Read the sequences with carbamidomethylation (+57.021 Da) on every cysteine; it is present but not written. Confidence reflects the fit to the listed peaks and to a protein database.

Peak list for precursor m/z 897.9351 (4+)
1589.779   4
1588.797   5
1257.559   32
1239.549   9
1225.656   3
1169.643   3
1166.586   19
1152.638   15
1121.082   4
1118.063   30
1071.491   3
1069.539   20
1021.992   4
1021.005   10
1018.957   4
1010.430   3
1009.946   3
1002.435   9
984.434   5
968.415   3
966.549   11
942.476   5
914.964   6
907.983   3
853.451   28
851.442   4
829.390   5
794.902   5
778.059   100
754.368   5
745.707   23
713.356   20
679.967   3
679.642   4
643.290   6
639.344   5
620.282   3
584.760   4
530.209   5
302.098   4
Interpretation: ADDTTDKPASPSAPPPPDSAGELIPVNIEDEMRR
Reliability: 60%
Observed mass: 3587.711 Da
Peak annotations:
302.098	b3+
584.760	b12-H2O++
620.282	b13-H2O++
713.356	y19+++
745.707	y20+++
778.059	y21+++
914.964	y16++
984.434	b10-H2O+
1002.435	b10+
1021.005	y18++
1069.539	y19++
1118.063	y20++
1166.586	y21++
1239.549	b13-H2O+
1257.559	b13+

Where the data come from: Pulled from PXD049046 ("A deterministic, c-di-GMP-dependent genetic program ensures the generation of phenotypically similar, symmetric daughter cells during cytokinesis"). Sample origin: Myxococcus xanthus. Recorded for this sample: material: cells; treatment: biotin 100 µM and cephalexin 35 µg/ml; time: 4 h; medium: 1% CTT liquid medium; extract: streptavidin enrichment of biotinylated proteins, on-bead tryptic digest. Peptides were produced with trypsin as the protease. Instrument: Orbitrap Exploris 480; fragmentation: HCD.